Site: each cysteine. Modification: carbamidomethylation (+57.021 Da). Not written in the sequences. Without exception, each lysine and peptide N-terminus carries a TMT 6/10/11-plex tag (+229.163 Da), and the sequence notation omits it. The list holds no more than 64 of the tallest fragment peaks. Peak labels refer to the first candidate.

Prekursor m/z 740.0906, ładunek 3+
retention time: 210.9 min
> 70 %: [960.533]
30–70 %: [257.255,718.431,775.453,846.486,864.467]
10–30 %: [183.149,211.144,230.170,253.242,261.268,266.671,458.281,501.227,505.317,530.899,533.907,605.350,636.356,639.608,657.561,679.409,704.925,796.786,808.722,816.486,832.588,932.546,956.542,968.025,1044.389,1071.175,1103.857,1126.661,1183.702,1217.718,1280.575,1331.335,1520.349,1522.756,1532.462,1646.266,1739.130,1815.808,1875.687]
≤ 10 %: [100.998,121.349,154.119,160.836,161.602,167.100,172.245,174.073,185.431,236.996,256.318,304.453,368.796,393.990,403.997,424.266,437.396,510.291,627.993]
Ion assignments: 230.170 = tag ion, 458.281 = b2, 505.317 = y2, 510.291 = int(PLAID), 605.350 = b3, 636.356 = y3, 718.431 = b4, 775.453 = b5, 846.486 = b6, 864.467 = y5, 960.533 = b7
Peptide: EVFIGANPLAIDLMEK, 0.99
Mods: only the fixed ones; Chemical formula: C96[13C]8H170N20[15N]2O28S; Calculated monoisotopic mass: 2217.2485 Da; Precursor error: +0.7 ppm; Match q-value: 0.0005; Neutral mass: 2217.250 Da

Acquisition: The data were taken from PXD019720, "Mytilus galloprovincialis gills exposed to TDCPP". Sample source (organism): Mytilus galloprovincialis. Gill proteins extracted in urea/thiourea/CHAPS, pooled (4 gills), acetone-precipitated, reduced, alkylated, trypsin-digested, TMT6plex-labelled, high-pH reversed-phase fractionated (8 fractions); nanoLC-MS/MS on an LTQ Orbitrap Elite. The sample: run type: fraction series; material: gills; mixed conditions: control, solvent control (acetone) and TDCPP 10 µg/L at 7 and 28 days; extract: high pH reversed-phase peptide fraction; fraction: fraction 6. The enzyme used for digestion was trypsin. Acquisition was done on LTQ Orbitrap Elite.